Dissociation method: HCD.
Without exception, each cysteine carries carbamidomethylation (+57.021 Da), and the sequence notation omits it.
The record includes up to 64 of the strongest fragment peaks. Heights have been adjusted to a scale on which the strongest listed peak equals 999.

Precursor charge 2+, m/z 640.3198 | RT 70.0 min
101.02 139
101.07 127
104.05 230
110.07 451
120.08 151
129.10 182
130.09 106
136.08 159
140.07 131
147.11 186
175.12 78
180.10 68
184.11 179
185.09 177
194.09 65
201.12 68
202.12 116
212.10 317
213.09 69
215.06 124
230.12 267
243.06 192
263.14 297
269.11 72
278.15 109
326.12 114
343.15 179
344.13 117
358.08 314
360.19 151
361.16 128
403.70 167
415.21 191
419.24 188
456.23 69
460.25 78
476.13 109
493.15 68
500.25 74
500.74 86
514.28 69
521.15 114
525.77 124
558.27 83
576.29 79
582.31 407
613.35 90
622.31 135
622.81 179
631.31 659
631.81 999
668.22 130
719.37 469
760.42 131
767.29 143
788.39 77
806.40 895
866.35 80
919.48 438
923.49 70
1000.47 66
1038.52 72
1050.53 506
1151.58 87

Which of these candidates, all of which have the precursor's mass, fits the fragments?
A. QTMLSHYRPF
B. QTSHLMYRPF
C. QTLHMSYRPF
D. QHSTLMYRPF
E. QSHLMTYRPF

A, which is QTMLSHYRPF. Matches (b and y ions) = 15 for A, 8 for B, 8 for C, 5 for D and 5 for E.

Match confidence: firm, 99%
Peak annotations: 101.07 = a1; 104.05 = imm M; 110.07 = imm H; 120.08 = imm F; 136.08 = imm Y; 201.12 = int. LS; 202.12 = a2; 212.10 = b2-H2O; 213.09 = b2-NH3; 230.12 = b2; 263.14 = y2; 343.15 = b3-H2O; 344.13 = b3-NH3; 360.19 = y5++; 361.16 = b3; 403.70 = y6++; 419.24 = y3; 456.23 = b4-H2O; 460.25 = y7++; 500.25 = b8-H2O++; 500.74 = b8-NH3++; 525.77 = y8++; 576.29 = y9++; 582.31 = y4; 631.31 = precursor-H2O++; 631.81 = precursor-NH3++; 719.37 = y5; 788.39 = y6-H2O; 806.40 = y6; 919.48 = y7; 1000.47 = b8-NH3; 1050.53 = y8; 1151.58 = y9